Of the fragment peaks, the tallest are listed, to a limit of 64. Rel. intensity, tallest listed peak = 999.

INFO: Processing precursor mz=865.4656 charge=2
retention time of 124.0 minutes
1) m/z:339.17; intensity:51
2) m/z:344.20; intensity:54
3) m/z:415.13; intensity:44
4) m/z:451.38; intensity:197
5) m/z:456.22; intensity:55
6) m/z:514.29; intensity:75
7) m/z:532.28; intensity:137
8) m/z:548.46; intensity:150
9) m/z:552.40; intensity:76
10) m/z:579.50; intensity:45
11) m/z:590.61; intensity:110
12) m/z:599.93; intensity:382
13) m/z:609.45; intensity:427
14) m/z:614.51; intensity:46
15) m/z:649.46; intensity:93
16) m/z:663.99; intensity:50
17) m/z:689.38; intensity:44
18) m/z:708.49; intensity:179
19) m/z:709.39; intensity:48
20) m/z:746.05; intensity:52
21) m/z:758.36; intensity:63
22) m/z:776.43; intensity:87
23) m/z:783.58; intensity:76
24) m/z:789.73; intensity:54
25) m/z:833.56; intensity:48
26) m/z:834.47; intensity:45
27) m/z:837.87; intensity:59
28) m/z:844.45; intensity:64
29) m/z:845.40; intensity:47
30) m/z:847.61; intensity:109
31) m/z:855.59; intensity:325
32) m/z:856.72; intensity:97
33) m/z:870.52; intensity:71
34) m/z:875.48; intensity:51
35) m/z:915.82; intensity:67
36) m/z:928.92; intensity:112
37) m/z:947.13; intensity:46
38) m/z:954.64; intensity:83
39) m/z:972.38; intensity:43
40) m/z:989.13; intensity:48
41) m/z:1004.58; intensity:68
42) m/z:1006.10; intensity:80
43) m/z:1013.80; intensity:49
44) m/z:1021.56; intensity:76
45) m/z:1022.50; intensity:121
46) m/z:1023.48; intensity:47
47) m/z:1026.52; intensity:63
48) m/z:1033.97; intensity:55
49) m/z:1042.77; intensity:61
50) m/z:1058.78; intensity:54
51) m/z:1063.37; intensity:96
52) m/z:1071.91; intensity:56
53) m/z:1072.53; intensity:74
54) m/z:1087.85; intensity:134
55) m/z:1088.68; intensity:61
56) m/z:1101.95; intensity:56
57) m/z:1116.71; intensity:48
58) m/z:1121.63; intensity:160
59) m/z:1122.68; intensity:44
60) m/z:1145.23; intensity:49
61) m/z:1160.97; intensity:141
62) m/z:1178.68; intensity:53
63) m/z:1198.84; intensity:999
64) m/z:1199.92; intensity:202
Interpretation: EDGMVPFVFVGTK[TMTpro], probability 99%
Mass error: +4.9 ppm | Bonds covered: 8 of 12 | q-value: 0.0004 | Species: Homo sapiens | Residues the ladder does not order: E1-M4, P6-F7
Assignments:
y8 1198.84
y3 609.45
y8 2+ 599.93
y5 855.59
y8 13C 1199.92
y1 451.38
y4 708.49
b10 1121.63
b5 532.28
b9 1022.50
y9 2+ 649.46
b7 776.43
y6 954.64
y2 552.40
b5-H2O 514.29
b9-H2O 1004.58
b7-H2O 758.36
b11 1178.68
b8 875.48
y4 13C 709.39
b9 13C 1023.48
b4-H2O 415.13
b10 13C 1122.68

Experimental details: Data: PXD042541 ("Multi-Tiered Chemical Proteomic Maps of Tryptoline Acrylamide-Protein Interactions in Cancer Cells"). Taxonomy: Homo sapiens. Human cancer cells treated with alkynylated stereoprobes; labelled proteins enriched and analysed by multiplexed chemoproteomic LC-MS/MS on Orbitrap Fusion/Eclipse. Sample conditions: strain: Ramos; material: cells. The protein sample was treated with trypsin for digestion. Frag. method: CID. Low-resolution MS/MS; allow 0.5 m/z on fragment masses.